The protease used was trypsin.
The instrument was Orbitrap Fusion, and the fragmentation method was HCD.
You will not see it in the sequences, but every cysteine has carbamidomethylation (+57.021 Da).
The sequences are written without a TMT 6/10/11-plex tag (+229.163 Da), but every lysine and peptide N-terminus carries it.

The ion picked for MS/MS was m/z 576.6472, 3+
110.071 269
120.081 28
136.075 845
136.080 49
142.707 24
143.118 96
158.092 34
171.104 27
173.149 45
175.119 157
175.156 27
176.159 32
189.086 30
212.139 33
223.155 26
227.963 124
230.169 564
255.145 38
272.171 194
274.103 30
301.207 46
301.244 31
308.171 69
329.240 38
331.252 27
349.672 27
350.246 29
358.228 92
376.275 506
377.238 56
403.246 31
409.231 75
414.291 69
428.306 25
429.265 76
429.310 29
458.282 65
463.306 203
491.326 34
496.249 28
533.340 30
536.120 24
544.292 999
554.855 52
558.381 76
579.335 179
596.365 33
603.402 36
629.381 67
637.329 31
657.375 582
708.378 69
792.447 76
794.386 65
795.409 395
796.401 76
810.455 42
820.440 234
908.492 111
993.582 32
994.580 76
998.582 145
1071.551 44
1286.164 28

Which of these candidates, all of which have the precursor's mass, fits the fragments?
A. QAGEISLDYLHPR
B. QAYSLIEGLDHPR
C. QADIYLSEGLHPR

Answer: C
How many b and y ions match? 5 for A, 7 for B and 13 for C.

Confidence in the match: confident, 99%
Fragment annotation: H immonium (110.071) | Y immonium (136.075) | y1-NH3 (158.092) | y1 (175.119) | cleaved tag (230.169) | y2-NH3 (255.145) | y2 (272.171) | int SEG (274.103) | int GLH (308.171) | b1 (358.228) | y3 (409.231) | b2 (429.265) | b3 (544.292) | y5 (579.335) | a4 (629.381) | b4 (657.375) | y6 (708.378) | a5 (792.447) | y7 (795.409) | b5 (820.440) | y8 (908.492) | y9 (1071.551)